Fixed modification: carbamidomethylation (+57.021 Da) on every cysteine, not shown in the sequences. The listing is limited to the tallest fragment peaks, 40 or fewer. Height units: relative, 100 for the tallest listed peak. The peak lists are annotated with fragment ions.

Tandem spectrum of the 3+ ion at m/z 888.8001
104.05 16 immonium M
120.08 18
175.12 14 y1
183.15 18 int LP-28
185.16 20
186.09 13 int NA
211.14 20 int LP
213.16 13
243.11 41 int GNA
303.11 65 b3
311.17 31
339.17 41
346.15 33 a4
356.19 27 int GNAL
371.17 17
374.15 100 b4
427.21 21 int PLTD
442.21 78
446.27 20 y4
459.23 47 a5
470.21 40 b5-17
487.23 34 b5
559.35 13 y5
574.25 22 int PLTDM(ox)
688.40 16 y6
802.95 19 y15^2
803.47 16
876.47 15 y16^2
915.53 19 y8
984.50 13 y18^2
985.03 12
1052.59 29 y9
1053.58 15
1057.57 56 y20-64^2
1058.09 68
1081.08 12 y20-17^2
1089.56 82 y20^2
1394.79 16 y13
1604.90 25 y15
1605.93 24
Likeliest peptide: MGNALPLTDM(ox)PLGTAIHNIEITLGR, probability 0.99
Elemental formula: C115H194N32O36S2 | Source protein: Large ribosomal subunit protein uL2cz/uL2cy (rpl2-A, P56791) | Position in protein: 124-148 | Protein's organism: Arabidopsis thaliana | Neutral mass: 2663.378 Da | Order not fixed by the main ion series: M1-N3, P6-L7, T8-D9, P11-L12, G13-I16, N18-I19, T22-G24

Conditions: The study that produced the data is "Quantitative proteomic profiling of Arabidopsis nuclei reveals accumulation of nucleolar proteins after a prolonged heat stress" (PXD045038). This sample is of Arabidopsis thaliana origin. The sample: strain: Col-0; material: seedling nuclei; time: 15-day-old seedlings; medium: MS medium with 1% sucrose; extract: nuclear protein extract. Digest: trypsin. MS used: Q Exactive Plus.